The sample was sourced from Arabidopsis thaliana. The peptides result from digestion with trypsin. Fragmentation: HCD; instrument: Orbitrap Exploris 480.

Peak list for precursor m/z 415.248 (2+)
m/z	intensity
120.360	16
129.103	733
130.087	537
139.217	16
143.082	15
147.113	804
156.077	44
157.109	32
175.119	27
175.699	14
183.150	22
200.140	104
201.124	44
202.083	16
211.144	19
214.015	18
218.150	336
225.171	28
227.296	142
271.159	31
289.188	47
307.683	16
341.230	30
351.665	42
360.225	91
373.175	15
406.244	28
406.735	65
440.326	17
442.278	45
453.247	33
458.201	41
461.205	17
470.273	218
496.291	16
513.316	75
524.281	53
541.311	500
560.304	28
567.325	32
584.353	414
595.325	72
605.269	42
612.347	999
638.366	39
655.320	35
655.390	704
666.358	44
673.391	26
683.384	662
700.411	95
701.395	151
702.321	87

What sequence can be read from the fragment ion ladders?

A neutral mass of 828.481 Da follows from the precursor at m/z 415.248 with charge 2+.

y ladder, read from the C-terminal end, beginning with water plus a proton (19.018):
y1 147.113: +128.095 = K
y2 218.150: +71.037 = A
y3 289.188: +71.038 = A
y4 360.225: +71.037 = A
y6 560.304: +200.079 = possibly A + E
y7 673.391: +113.087 = L/I
What remains between the final y ion and the whole peptide (MH+)? 156.10 = R

In the b series, reading runs from the N-terminus and begins at a proton (1.007):
b? 341.230: +340.223 = a gap of unknown composition
b? 470.273: +129.043 = E
b? 541.311: +71.038 = A
b? 612.347: +71.036 = A
b? 683.384: +71.037 = A
Delta (MH+ - H2O - last b): 128.09 = K

Across the two ladders, b 341.230 to the complement of y 560.304: 71.04 = A

Sequence matched: RLAEAAAK (theoretical mass 828.482 Da). The masses do not tell L from I, so that choice is not read from the ladders.

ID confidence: 99%
Labelled peaks: 147.113 y1 | 218.150 y2 | 289.188 y3 | 360.225 y4 | 560.304 y6 | 673.391 y7 | 341.230 b3 | 470.273 b4 | 541.311 b5 | 271.159 b5^2 | 612.347 b6 | 683.384 b7 | 129.103 y1-H2O | 130.087 y1-NH3 | 200.140 y2-H2O | 201.124 y2-NH3 | 453.247 b4-NH3 | 524.281 b5-NH3 | 595.325 b6-NH3 | 666.358 b7-NH3 | 442.278 a4 | 513.316 a5 | 584.353 a6 | 655.390 a7 | 406.244 precursor-H2O^2 | 406.735 precursor-NH3^2 | 143.082 AA internal